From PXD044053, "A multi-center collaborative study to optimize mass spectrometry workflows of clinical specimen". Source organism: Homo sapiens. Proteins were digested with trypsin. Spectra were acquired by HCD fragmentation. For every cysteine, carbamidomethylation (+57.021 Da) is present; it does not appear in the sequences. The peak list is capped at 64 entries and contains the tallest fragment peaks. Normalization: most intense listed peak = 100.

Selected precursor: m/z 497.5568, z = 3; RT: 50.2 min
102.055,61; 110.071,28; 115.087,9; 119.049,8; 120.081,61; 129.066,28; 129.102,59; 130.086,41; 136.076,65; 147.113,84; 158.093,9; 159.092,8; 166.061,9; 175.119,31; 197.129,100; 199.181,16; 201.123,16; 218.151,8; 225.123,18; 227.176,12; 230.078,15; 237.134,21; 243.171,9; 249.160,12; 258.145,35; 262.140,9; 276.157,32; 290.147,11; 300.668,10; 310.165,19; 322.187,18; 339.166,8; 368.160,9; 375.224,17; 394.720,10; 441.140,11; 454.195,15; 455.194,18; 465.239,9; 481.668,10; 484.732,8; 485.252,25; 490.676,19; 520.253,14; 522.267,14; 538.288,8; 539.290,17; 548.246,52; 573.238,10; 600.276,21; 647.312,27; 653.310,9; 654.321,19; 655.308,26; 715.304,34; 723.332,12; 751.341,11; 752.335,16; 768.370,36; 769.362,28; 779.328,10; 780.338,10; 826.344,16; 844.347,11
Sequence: FRDEVEDDYFR
Probability: 99%
Modifications: none | Molecular formula: C66H91N17O23 | Monoisotopic mass: 1489.6474 Da | Precursor error: +0.8 ppm | Backbone bonds with an ion: 7 of 10 | Protein match: Testican-3 (SPOCK3, Q9BQ16) | Protein positions: 61-71 | Protein's organism: Homo sapiens | Neutral mass: 1489.649 Da | Stretches of unproven order: F1-E4
Peak identities: [(136.08, "imm(Y)"), (102.06, "imm(E)"), (120.08, "imm(F)"), (548.25, "b4"), (715.30, "y5"), (175.12, "y1"), (647.31, "b5"), (485.25, "y3"), (600.28, "y4"), (322.19, "y2"), (826.34, "y6-H2O"), (520.25, "a4"), (844.35, "y6"), (158.09, "y1-NH3")]